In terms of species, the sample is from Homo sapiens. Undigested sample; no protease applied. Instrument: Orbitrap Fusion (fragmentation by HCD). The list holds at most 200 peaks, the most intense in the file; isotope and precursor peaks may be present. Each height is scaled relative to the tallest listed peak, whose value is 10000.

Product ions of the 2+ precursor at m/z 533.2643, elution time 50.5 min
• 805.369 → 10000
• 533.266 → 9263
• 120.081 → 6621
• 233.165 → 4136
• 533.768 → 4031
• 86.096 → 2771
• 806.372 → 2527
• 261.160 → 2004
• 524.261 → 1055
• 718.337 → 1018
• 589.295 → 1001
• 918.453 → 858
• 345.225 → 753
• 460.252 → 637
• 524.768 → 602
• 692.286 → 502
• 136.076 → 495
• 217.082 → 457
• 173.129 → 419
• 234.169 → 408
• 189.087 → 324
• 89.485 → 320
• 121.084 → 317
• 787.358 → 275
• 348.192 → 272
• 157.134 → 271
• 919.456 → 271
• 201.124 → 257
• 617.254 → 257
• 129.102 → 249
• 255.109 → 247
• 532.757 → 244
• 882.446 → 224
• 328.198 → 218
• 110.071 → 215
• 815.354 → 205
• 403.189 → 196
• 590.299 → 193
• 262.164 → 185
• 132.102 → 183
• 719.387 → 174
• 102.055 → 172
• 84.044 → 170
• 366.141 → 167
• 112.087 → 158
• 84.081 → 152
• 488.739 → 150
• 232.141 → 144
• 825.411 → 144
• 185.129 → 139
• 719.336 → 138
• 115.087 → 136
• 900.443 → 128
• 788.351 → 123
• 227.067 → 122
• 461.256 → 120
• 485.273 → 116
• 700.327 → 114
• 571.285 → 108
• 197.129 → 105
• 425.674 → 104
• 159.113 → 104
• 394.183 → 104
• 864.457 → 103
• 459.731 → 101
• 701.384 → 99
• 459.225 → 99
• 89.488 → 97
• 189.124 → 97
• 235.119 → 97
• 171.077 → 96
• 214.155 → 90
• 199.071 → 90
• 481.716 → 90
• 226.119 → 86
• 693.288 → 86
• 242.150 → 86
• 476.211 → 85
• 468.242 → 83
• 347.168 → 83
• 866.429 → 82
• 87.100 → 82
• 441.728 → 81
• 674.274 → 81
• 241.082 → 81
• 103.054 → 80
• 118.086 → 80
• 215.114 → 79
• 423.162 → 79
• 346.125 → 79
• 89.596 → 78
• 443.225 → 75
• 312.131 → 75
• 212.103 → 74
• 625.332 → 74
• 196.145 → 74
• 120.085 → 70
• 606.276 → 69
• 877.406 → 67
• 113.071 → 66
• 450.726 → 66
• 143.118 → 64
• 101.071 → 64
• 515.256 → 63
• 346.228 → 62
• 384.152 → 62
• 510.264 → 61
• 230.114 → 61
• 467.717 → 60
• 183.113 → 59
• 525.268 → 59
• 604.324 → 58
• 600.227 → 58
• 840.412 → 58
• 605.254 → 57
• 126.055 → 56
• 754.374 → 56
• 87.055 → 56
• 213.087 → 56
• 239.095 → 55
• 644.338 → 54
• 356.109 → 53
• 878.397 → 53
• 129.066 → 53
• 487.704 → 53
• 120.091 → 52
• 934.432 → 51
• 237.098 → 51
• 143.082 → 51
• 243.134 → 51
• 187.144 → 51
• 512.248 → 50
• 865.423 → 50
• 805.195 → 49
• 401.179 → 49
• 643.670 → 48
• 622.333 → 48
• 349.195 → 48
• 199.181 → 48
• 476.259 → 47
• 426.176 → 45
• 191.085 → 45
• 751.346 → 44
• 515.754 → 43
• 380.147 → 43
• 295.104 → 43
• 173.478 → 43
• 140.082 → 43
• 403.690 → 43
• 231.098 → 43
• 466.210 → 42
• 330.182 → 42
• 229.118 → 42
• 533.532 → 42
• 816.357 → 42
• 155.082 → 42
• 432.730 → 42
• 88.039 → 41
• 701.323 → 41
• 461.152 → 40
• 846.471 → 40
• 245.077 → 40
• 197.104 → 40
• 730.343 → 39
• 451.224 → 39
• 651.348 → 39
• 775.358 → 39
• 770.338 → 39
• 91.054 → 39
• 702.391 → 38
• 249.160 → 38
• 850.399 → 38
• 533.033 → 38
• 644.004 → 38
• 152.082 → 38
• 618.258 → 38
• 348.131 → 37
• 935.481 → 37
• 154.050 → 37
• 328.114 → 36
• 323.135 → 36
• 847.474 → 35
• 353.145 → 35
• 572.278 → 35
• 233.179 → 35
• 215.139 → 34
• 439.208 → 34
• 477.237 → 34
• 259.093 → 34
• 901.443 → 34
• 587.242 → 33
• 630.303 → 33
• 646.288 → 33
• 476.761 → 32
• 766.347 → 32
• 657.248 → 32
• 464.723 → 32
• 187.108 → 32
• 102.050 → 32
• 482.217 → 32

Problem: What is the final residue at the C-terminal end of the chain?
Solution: Leucine or isoleucine, written L/I.

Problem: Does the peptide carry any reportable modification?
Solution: Modifications to report: none.

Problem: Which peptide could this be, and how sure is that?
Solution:
1) FLSEEDRGL (0.99)

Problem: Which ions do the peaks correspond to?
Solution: y7 805.369, precursor 2+ 533.266, immonium F 120.081, a2 233.165, precursor 2+ isotope 533.768, immonium L/I 86.096, y7 isotope 806.372, b2 261.160, precursor-H2O 2+ 524.261, y6 718.337, y5 589.295, y8 918.453, y3 345.225, y4 460.252, internal SE 217.082, internal LS-CO 173.129, a2 isotope 234.169, internal SE-CO 189.087, immonium F isotope 121.084, y7-H2O 787.358, b3 348.192, y8 isotope 919.456, internal LS 201.124, y3-NH3 328.198, y7 2+ 403.189, y5 isotope 590.299, b2 isotope 262.164, y1 132.102, immonium E 102.055, immonium E-H2O 84.044, immonium R-NH3 112.087, y6 isotope 719.336, y8-H2O 900.443, internal ED-H2O 227.067, y4 isotope 461.256, y6-H2O 700.327, y5-H2O 571.285, y7-H2O 2+ 394.183, y8 2+ 459.731, b4-H2O 459.225, y2 189.124, internal SE-H2O 199.071, immonium L/I isotope 87.100, internal EE-H2O 241.082, internal SEE 346.125, y4-NH3 443.225, b5 606.276, b7 877.406, y8-H2O 2+ 450.726, y3 isotope 346.228, b8 2+ 467.717, internal LS-H2O 183.113, b8 934.432, internal EDR 401.179, b3 isotope 349.195, y7 2+ isotope 403.690, internal EE-CO 231.098, b3-H2O 330.182, immonium D 88.039, internal SEED 461.152, internal ED 245.077, y8-H2O 2+ isotope 451.224, internal SEE-H2O 328.114, b7 2+ 439.208, b4 477.237, internal EE 259.093, y8-H2O isotope 901.443

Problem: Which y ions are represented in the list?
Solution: y1, y2, y3, y4, y5, y6, y7 and y8.

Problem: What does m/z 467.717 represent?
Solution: At m/z 467.717: b8 2+, corresponding to the first 8 residues (FLSEEDRG), charge 2+.

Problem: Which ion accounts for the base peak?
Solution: That peak, m/z 805.369, is y7: the last 7 residues (SEEDRGL), charge 1+.

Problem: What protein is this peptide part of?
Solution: Sorting nexin-6 (SNX6, Q9UNH7), residues 11 to 19.